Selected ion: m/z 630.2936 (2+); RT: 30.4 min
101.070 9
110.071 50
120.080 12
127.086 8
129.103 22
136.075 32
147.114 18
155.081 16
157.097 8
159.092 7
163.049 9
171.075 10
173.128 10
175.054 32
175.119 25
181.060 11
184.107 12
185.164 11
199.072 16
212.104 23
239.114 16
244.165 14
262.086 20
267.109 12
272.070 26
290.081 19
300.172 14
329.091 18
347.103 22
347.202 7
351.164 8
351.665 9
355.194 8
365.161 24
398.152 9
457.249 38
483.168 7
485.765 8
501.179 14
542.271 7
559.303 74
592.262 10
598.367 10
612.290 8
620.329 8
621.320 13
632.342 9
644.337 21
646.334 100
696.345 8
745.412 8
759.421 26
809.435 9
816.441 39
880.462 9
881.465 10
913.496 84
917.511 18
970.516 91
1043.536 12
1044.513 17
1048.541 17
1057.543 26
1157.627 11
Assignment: (ac)-C(cam)SGPGLSPGMVR
Certainty: confident, 99%
Mods: acetylation on the N-terminus and carbamidomethylation on C1
Theoretical neutral mass: 1258.5798 Da
Explained intensity: 57%
Bonds covered: 8 of 11
Protein: Filamin-A (FLNA, P21333)
Protein positions: 1453-1464
Residues the ladder does not order: P8-V11
Peak labels: 127.09 internal-GP-CO | 155.08 internal-GP | 175.05 a1+ | 175.12 y1+ | 212.10 internal-GPG | 262.09 a2+ | 272.07 b2-H2O+ | 290.08 b2+ | 329.09 b3-H2O+ | 347.10 b3+ | 457.25 y9++ | 483.17 b5-H2O+ | 485.77 y10++ | 501.18 b5+ | 542.27 y5-NH3+ | 559.30 y5+ | 646.33 y6+ | 759.42 y7+ | 816.44 y8+ | 913.50 y9+ | 970.52 y10+ | 1057.54 y11+

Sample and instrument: The sample analysed here came from Homo sapiens. The enzyme used for digestion was trypsin. Precursor fragmentation: HCD.